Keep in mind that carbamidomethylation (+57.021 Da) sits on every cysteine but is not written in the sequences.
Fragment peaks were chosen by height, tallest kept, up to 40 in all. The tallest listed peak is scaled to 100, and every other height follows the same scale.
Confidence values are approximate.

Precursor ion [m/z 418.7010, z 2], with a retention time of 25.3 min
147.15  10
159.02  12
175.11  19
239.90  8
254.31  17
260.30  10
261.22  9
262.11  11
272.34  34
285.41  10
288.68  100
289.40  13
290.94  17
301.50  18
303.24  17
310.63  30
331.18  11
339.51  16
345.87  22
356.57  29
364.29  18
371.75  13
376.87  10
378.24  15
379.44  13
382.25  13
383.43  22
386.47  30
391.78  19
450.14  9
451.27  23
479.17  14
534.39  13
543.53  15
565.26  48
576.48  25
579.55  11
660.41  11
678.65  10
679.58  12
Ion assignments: {"147.15": "y1", "364.29": "y3", "451.27": "y4", "565.26": "y5", "159.02": "b2", "272.34": "b3", "386.47": "b4", "254.31": "b3-H2O"}
Top hit: TGLNSGCK - 0.98
PTMs: only the fixed ones; Chemical formula: C32H57N11O13S; Monoisotopic mass: 835.3858 Da; Error: +2.0 ppm; Intensity explained: 25%; Cleavages seen: 5 of 7; Protein match: Glutathione S-transferase 3, mitochondrial (MGST3, Q3T100); Residues: 142-149; Taxon: Bos taurus; Order taken from the database: T1-G2, G6-C7

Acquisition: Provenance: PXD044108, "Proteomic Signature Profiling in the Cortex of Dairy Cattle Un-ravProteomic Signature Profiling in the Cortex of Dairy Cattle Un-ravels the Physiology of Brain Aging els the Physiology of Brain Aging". Material from Bos taurus was analysed. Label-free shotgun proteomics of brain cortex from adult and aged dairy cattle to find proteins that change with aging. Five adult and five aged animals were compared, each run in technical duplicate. Cleaved with trypsin. Setup: LTQ Orbitrap, CID. MS2 resolution: low (0.5 m/z tolerance).